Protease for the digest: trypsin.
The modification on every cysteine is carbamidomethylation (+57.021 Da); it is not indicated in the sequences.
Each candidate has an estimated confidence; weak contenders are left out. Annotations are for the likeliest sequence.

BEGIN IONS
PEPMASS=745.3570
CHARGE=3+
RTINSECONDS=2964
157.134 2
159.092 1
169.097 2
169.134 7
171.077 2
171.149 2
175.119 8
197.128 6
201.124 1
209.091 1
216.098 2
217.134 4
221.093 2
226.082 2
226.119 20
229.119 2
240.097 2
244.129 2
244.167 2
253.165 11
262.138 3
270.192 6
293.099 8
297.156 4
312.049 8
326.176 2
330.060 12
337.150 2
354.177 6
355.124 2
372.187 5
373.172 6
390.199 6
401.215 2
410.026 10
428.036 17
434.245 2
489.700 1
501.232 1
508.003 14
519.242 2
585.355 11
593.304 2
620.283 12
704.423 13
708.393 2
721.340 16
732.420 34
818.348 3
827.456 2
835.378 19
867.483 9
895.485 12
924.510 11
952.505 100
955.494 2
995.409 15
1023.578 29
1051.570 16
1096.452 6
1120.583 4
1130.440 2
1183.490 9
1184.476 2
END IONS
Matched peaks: [(262.14, "y2 +DK"), (390.20, "y3 +Q"), (519.24, "y4 +E"), (620.28, "y5 +T"), (721.34, "y6 +T"), (835.38, "y7 +N"), (995.41, "y8 +C"), (1096.45, "y9 +T"), (1183.49, "y10 +S"), (270.19, "b2 +IR"), (585.36, "b5 +PFA"), (732.42, "b6 +F"), (895.49, "b7 +Y"), (952.51, "b8 +G"), (1051.57, "b9 +V"), (244.13, "y2-H2O"), (372.19, "y3-H2O"), (373.17, "y3-NH3"), (501.23, "y4-H2O"), (818.35, "y7-NH3"), (489.70, "y8-NH3 2+"), (253.17, "b2-NH3"), (175.12, "b3-H2O 2+"), (1120.58, "b10-H2O"), (704.42, "a6"), (867.48, "a7"), (924.51, "a8"), (1023.58, "a9"), (216.10, "NT internal"), (221.09, "YG internal")]
Candidates, best first: {"IRPFAFYGVSTCNTTEQDK": "99%"}
PTMs: only the fixed ones; Cleavages seen: 14 of 18; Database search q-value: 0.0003; Residues whose order the peaks leave open: I1-R2, P3-A5, D18-K19